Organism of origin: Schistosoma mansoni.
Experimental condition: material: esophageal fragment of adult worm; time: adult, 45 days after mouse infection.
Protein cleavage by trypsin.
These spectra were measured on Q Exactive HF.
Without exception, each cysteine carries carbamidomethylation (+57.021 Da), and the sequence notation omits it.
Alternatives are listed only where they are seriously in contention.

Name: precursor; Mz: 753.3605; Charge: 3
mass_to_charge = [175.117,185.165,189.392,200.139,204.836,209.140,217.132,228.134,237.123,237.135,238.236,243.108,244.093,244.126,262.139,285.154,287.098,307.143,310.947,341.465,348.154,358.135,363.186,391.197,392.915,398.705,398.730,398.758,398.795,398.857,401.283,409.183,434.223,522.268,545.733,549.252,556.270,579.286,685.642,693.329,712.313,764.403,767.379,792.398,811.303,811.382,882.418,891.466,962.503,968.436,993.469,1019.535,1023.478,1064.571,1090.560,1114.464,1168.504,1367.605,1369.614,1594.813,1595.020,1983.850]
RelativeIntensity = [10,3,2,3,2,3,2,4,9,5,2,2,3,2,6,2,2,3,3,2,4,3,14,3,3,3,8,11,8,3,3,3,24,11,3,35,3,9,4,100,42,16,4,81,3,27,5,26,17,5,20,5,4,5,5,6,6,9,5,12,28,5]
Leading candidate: HVGDLGNVVAGADGNAVYN(+0.98)ATDK (confidence 0.99)
Chemical formula: C95H148N28O36
Calculated mass: 2257.0611 Da
Precursor mass error: -0.6 ppm
Matched intensity: 70%
Neutral mass: 2257.060 Da
Annotation: a2 at 209.140; internal VAG at 228.134; b2 at 237.135; internal GNA at 243.108; internal GAD at 244.093; y2-18 at 244.126; y2 at 262.139; internal LGN at 285.154; internal DGN at 287.098; internal ADGN at 358.135; y3 at 363.186; b4 at 409.183; y4 at 434.223; b5 at 522.268; y5 at 549.252; b6 at 579.286; b7 at 693.329; y6 at 712.313; a8 at 764.403; b8 at 792.398; y7 at 811.382; y8 at 882.418; b9 at 891.466; b10 at 962.503; b12 at 1090.560; y11 at 1168.504; y14 at 1367.605